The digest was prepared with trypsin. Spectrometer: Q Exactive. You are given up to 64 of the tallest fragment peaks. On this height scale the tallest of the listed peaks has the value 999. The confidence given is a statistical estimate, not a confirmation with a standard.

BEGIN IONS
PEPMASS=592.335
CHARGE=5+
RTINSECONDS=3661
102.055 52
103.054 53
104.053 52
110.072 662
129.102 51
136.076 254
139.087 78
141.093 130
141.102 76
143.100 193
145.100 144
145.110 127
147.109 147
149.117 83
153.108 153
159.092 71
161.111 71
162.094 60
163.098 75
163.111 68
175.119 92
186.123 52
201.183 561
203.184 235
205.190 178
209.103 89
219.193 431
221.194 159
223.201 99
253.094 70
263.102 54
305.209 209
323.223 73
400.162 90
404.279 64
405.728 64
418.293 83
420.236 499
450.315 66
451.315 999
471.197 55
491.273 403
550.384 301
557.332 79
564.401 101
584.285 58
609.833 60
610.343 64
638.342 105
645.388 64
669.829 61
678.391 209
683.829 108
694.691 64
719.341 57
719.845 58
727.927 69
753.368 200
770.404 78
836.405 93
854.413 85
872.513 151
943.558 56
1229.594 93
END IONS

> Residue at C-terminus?
Lysine, symbol K.

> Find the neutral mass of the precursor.
Mass (neutral) 2956.639 Da, computed as (m/z − 1.00728) × 5.

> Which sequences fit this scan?
[+304.2054]-DAFDTLFDHAPDK[+304.2054]LNVVK[+304.2054]
Match probability: 99%

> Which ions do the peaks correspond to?
110.072 = imm(H); 209.103 = internal-HA; 253.094 = internal-DH; 263.102 = internal-FD; 305.209 = whole tag; 400.162 = internal-FDH; 420.236 = b1; 451.315 = y1; 471.197 = internal-FDHA; 491.273 = b2; 550.384 = y2; 610.343 = a3; 638.342 = b3; 683.829 = b9++; 694.691 = b13+++; 719.341 = b10++; 719.845 = b10++ isotope; 753.368 = b4; 770.404 = b15+++; 836.405 = b5-H2O; 854.413 = b5; 872.513 = internal-PDK[+304.2054]LN; 1229.594 = b8

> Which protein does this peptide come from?
Alpha-parvin (PARVA, Q9NVD7), residues 248 to 265.

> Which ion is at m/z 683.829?
At m/z 683.829 the ion is b9++, which denotes the first 9 residues (DAFDTLFDH), charge 2+.

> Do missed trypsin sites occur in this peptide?
The chain stayed uncut after K13, which makes 1.

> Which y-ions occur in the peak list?
y1 and y2.